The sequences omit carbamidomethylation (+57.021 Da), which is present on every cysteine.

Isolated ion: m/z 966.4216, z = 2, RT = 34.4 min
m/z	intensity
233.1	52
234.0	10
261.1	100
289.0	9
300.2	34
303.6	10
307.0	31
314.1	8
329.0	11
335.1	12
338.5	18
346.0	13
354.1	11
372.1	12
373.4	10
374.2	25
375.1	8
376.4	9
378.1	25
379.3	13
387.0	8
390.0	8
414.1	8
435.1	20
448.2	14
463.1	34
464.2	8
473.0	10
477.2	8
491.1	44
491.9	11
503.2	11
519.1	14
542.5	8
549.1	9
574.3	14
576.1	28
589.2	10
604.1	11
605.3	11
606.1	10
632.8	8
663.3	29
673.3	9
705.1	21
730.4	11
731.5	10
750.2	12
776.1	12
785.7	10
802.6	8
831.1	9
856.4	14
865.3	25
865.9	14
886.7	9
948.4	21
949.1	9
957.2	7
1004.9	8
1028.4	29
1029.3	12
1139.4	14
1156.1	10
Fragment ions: 307.0 (y2 +CK); 378.1 (y3 +A); 491.1 (y4 +L); 663.3 (y6 +GD); 750.2 (y7 +S); 865.3 (y8 +D); 1028.4 (y9 +Y); 300.2 (b3 +SDP); 463.1 (b4 +Y); 576.1 (b5 +I); 705.1 (b6 +E); 289.0 (y2-H2O); 589.2 (y5-NH3); 1139.4 (y10-NH3); 435.1 (a4); 957.2 (precursor-H2O(2+)); 464.2 (b4 isotope); 491.9 (y4 isotope); 1029.3 (y9 isotope)
Putative IDs:
* SDPYIEAQYDSGDLACK [high]
Elemental formula: C82H122N20O32S | Precursor error: +1.6 ppm | Bond coverage: 11 of 16 | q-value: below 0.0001 | Source protein: Glycogen synthase (glgA, P39125) | Species: Bacillus subtilis

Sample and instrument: The sample was taken from Bacillus subtilis subsp. subtilis NCIB 3610 = ATCC 6051 = DSM 10. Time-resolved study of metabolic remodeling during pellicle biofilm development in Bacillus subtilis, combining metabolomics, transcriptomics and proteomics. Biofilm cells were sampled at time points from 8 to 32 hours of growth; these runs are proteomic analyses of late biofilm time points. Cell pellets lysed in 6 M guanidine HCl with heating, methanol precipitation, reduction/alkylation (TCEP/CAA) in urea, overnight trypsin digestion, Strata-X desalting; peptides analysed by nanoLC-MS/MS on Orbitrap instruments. Conditions of this sample: strain: NCIB 3610; material: pellicle biofilm cells; time: 28 h. Enzyme used for proteolysis: trypsin. Peptides were fragmented with HCD. MS2 resolution: low (0.5 m/z tolerance).